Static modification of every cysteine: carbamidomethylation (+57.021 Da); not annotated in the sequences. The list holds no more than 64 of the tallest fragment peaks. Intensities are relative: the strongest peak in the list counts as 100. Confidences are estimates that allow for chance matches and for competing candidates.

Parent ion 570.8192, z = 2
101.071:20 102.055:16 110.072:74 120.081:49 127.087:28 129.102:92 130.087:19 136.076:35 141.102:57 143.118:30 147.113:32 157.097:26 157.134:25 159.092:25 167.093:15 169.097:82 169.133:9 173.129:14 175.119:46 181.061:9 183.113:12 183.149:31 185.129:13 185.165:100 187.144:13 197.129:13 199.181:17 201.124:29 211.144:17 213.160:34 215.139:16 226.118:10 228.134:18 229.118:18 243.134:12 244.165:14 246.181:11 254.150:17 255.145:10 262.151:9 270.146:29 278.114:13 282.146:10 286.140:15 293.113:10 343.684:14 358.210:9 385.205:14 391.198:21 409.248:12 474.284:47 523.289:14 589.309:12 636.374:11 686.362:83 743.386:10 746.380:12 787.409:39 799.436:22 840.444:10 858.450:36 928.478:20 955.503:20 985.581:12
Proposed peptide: VLEYLNYVK (confidence 99%)
Modified residues: none
Molecular formula: C55H85N11O15
Mass error: +1.0 ppm
Explained intensity: 27%
Backbone bonds with an ion: 7 of 8
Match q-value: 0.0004
Stretches of unproven order: V1-L2
Peaks accounted for:
Imm-E	102.055
y1-18	129.102
y1-17	130.087
Imm-Y	136.076
y1	147.113
a2	185.165
b2	213.160
y2	246.181
y4^2	262.151
y3	409.248
y4	523.289
y5	636.374
y6	799.436
y7	928.478

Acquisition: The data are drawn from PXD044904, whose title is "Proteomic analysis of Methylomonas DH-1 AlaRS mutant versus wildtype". The sample material stems from Methylomonas sp. The proteins had been digested by trypsin. The fragmentation method was HCD, and the measurements were made on Q Exactive Plus.